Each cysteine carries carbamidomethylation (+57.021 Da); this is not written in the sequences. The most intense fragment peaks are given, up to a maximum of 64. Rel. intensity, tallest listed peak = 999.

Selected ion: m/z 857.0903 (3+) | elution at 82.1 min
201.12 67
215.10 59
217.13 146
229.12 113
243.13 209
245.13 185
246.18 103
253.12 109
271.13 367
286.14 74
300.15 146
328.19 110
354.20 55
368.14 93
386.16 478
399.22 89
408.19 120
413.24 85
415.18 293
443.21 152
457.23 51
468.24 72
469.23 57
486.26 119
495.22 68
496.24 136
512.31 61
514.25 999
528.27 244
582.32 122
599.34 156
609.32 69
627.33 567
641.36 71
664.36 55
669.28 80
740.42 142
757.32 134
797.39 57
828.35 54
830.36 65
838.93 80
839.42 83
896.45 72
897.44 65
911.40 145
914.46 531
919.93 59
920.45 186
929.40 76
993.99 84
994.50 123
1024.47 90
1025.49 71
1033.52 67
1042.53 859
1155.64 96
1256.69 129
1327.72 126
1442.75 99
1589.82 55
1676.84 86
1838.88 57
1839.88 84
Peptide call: ATVDVPFYSFDATIKPENVNDVK
How sure: 90%
Modifications: none | Precursor error: -10.0 ppm | Share of listed intensity explained: 36% | Backbone bonds with an ion: 11 of 22 | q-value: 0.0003 | Observed mass: 2568.249 Da | Order taken from the database: A1-V5, I14-K15, P16-D21, V22-K23
Explained peaks: 246.18 y2; 408.19 int(PFY); 468.24 b5-18; 486.26 b5; 495.22 int(PFYS); 664.36 y12^2; 669.28 int(PENVND); 757.32 int(PFYSFD); 838.93 y15^2; 896.45 y8-18; 897.44 y8-17; 914.46 y8; 920.45 y16^2; 993.99 y17^2; 994.50 y17^2 13C; 1033.52 y18-18^2; 1042.53 y18^2; 1155.64 y10; 1256.69 y11; 1327.72 y12; 1442.75 y13; 1589.82 y14; 1676.84 y15; 1839.88 y16

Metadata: Origin (species): Segatella baroniae B14. The enzyme used for digestion was trypsin. Data were collected with HCD fragmentation on Q Exactive HF.